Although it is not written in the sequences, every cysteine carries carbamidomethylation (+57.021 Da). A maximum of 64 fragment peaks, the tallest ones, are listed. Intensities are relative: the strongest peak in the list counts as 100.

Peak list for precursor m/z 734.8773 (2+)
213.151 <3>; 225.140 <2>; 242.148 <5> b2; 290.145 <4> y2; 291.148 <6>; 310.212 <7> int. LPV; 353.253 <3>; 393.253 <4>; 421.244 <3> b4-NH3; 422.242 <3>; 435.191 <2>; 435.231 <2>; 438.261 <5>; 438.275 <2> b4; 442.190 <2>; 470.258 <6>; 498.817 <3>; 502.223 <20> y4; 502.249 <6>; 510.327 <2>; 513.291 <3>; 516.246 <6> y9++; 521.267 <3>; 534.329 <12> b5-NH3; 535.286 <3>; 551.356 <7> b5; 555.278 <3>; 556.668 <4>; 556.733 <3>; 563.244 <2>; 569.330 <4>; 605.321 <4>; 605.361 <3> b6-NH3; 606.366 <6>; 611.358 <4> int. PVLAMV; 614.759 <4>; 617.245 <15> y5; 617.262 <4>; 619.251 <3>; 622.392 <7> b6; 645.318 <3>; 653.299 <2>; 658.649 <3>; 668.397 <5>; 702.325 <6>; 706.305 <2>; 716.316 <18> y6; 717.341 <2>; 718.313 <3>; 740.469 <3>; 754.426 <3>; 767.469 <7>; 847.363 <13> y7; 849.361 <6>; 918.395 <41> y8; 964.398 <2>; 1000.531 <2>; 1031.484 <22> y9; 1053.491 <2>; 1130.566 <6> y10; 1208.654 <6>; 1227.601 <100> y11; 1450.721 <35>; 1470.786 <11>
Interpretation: QLPVLAMVDPDDR [almost certain, 99%]
Monoisotopic mass: 1467.7392 Da; Matched intensity: 60%; Backbone bonds with an ion: 9 of 12; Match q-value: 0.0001; Protein: Response regulator PleD (pleD, B8GZM2); Residues: 225-237; Species: Caulobacter vibrioides; Neutral mass: 1467.740 Da; Stretches of unproven order: Q1-L2, P10-D11, D12-R13

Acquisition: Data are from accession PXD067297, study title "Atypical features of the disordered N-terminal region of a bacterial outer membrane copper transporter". The sample under study is from Caulobacter vibrioides NA1000. Protein cleavage by trypsin. MS used: timsTOF Pro.